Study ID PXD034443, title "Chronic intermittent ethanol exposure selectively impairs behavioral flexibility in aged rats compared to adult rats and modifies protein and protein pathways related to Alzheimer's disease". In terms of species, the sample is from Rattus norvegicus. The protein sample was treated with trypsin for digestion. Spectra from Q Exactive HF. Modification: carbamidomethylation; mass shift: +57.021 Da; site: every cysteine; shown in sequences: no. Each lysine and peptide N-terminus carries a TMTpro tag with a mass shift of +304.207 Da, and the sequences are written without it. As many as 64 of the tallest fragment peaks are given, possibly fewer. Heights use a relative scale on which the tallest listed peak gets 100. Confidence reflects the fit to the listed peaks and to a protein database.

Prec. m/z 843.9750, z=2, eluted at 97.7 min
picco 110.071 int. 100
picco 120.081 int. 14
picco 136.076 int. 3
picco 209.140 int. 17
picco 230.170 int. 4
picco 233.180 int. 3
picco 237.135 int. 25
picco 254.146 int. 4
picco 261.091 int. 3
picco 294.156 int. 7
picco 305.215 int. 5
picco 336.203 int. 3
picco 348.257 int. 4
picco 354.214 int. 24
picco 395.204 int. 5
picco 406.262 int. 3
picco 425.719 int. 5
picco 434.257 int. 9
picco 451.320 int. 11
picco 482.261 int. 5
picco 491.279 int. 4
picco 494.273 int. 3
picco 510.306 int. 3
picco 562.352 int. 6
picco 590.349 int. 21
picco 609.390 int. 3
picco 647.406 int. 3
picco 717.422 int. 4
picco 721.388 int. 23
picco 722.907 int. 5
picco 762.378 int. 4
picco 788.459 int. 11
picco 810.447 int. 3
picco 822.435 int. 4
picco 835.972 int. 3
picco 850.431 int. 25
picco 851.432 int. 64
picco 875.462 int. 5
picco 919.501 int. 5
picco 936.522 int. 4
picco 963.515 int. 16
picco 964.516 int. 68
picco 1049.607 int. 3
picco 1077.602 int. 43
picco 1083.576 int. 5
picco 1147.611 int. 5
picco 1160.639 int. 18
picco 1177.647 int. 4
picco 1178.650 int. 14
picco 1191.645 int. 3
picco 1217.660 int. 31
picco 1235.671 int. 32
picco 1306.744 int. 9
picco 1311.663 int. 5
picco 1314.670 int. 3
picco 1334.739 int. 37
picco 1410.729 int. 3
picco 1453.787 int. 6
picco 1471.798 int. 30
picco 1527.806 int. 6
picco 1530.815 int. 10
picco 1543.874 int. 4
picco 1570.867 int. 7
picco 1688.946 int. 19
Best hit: EGVMELLTGVHVV 99%
Calculated monoisotopic mass: 1685.9347 Da
Precursor mass error: +0.5 ppm
Explained intensity: 31%
Taxon: Rattus norvegicus
Measured neutral mass: 1685.935 Da
Order taken from the database: L7-T8, G9-V10, H11-V13
Peak annotations:
y3	354.214
y5	510.306
b1	434.257
b2	491.279
b3	590.349
b4	721.388
b5	850.431
b6	963.515
b8	1177.647
y3-H2O	336.203
a1	406.262
a3	562.352
a5	822.435
GVH internal	294.156
TGVH internal	395.204
immonium H	110.071
cleaved tag	305.215